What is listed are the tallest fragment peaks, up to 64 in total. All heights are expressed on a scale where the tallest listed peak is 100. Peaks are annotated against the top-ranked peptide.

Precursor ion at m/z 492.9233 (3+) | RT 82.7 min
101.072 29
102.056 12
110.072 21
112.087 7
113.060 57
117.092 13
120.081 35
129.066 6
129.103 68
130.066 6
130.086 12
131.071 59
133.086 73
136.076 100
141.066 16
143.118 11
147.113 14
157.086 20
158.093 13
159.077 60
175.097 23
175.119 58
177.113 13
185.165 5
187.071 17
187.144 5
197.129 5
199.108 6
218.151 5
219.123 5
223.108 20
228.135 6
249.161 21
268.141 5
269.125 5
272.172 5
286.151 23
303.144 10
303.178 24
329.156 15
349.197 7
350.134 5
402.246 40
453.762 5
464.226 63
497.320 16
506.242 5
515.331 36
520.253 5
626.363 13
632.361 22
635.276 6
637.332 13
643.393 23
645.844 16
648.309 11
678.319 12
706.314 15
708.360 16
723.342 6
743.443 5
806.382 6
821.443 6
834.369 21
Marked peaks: 101.072 -> imm Q | 102.056 -> imm E | 112.087 -> imm R-NH3 | 136.076 -> imm Y | 158.093 -> y1-NH3 | 159.077 -> a2 | 175.119 -> y1 | 187.071 -> b2 | 286.151 -> y2-NH3 | 303.178 -> y2 | 350.134 -> b3 | 402.246 -> y3 | 497.320 -> y4-H2O | 506.242 -> b4 | 515.331 -> y4 | 520.253 -> AYRE internal | 626.363 -> y5-NH3 | 635.276 -> b5 | 637.332 -> y10-NH3(2+) | 643.393 -> y5 | 645.844 -> y10(2+) | 678.319 -> a6 | 706.314 -> b6 | 806.382 -> a7 | 834.369 -> b7
Best candidate: DAYREAQQLVQR
Est. probability: 99%
Also possible: none found
Mods: none | Calculated monoisotopic mass: 1475.7481 Da | Bond coverage: 10 of 11 | Protein: Beta-adrenergic receptor kinase 1 (GRK2, P25098) | Location: 649-660 | Measured neutral mass: 1475.748 Da | Order not fixed by the main ion series: D1-A2

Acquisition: The biological source of the sample is Homo sapiens. Sample conditions: material: peripheral blood mononuclear cells; treatment: untreated control; extract: cytoplasmic proteins; method: LC-MS/MS, Q Exactive. Proteins were proteolysed with trypsin. Fragment ions were generated by HCD.